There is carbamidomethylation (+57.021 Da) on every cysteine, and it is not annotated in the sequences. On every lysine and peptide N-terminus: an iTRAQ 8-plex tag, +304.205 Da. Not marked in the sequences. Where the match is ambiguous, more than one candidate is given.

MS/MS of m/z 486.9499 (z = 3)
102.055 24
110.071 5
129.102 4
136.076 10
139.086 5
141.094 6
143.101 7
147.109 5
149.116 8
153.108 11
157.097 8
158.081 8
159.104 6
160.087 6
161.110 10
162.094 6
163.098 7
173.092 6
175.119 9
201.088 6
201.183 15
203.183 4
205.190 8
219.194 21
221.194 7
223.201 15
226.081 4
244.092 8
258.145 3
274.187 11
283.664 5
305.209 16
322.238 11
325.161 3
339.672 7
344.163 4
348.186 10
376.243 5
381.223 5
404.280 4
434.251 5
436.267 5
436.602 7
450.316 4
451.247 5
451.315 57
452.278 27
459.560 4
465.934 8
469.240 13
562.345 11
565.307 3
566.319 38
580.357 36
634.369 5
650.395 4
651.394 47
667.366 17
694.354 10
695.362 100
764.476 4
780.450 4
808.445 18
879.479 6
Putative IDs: {"FNELAEK": "99%"}
Modified residues: only the fixed ones
Monoisotopic mass: 1457.8340 Da
Bonds covered: 6 of 6
From protein: Alanine--tRNA ligase (PTTT1_LOCUS14719, A0A8J9T9Q1)
Location: 205-211
Species: Phaeodactylum tricornutum
Order not shown by the fragments: none
Assigned peaks:
immonium E	102.06
int. NE-H2O	226.08
int. NE	244.09
tag ion	305.21
y1	451.32
b1	452.28
y2-H2O	562.35
b2	566.32
y2	580.36
y3-NH3	634.37
y3	651.39
a3	667.37
b3	695.36
y4	764.48
a4	780.45
b4	808.45
b5	879.48

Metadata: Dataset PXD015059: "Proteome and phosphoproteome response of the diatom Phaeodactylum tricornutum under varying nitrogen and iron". Species: Phaeodactylum tricornutum. Sample conditions: material: cells. The protease here was trypsin. The data come from LTQ Orbitrap Velos.